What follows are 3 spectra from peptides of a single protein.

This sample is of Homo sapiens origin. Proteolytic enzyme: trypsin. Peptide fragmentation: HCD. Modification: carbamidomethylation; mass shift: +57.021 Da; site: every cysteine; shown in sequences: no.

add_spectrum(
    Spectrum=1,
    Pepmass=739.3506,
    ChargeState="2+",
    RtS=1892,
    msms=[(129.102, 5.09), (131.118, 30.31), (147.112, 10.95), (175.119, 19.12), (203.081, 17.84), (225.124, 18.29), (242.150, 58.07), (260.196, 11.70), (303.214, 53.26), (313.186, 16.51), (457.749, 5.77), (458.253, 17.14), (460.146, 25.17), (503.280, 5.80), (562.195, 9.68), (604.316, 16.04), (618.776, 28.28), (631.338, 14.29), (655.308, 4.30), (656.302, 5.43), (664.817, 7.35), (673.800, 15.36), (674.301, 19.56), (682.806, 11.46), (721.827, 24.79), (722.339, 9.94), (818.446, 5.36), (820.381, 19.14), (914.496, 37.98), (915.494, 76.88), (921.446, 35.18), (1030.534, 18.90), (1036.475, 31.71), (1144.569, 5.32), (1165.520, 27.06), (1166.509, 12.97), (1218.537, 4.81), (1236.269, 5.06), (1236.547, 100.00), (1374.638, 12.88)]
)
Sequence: LQAEN[Deamidated]TSEWDKR (firm)
Peak identities: {"175.119": "y1+", "225.124": "b2-NH3+", "242.150": "b2+", "303.214": "y2+", "313.186": "b3+", "604.316": "y4+", "618.776": "y10++", "673.800": "y11-H2O++", "674.301": "y11-NH3++", "682.806": "y11++", "820.381": "y6+", "921.446": "y7+", "1036.475": "y8+", "1165.520": "y9+", "1218.537": "y10-H2O+", "1236.547": "y10+"}

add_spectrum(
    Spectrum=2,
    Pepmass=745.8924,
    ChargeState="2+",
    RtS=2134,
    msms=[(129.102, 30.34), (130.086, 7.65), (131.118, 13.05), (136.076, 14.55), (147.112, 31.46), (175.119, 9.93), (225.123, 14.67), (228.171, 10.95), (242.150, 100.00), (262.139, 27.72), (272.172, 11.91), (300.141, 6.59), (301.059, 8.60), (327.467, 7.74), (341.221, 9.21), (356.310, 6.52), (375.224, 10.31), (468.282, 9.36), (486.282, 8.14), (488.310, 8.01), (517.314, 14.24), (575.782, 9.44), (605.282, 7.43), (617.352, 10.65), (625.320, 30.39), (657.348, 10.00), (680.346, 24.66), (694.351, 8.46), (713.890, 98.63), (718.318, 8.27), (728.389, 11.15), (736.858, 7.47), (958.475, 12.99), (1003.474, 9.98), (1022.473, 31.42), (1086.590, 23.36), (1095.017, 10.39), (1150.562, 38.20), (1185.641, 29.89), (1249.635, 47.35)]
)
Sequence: IQVKEM[Oxidation]EELLDK (firm)
Peak identities: {"129.102": "y1-H2O+", "130.086": "y1-NH3+", "147.112": "y1+", "225.123": "b2-NH3+", "228.171": "internal VK", "242.150": "b2+", "262.139": "y2+", "341.221": "b3+", "375.224": "y3+", "488.310": "y4+", "575.782": "y9++", "617.352": "y5+", "625.320": "y10++", "680.346": "y11-H2O++", "713.890": "parent-CH4SO++", "728.389": "y6-H2O+", "958.475": "y8-CH4SO+", "1003.474": "b8+", "1022.473": "y8+", "1150.562": "y9+", "1185.641": "y10-CH4SO+", "1249.635": "y10+"}

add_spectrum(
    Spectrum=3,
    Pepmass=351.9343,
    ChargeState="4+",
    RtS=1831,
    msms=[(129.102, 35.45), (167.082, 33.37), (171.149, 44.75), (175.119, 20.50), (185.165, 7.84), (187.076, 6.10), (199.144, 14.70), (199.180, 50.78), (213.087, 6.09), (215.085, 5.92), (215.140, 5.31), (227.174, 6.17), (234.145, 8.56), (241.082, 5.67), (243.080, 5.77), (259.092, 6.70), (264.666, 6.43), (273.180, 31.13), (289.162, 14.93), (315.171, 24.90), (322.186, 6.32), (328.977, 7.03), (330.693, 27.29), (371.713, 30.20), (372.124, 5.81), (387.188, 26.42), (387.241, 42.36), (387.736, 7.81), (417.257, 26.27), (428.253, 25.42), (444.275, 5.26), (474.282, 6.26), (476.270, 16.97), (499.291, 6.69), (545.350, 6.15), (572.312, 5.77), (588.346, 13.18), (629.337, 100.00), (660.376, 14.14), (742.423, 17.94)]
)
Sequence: EMEELLDKKNR (firm)
Peak identities: {"175.119": "y1+", "199.180": "internal LL-CO", "227.174": "internal LL", "241.082": "internal EE-H2O", "243.080": "b2-H2O+", "259.092": "internal EE", "264.666": "y4-NH3++", "273.180": "y4++", "289.162": "y2+", "330.693": "y5++", "372.124": "b3-H2O+", "417.257": "y3+", "499.291": "y8-H2O++", "545.350": "y4+", "629.337": "y10-H2O++", "660.376": "y5+"}

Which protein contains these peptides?
Coiled-coil domain-containing protein 102B (CCDC102B, Q68D86).

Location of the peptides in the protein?
LQAENTSEWDKR (355-366), IQVKEMEELLDK (385-396), EMEELLDKKNR (389-399).

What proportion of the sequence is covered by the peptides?
Coverage = 27/513 residues = 5%.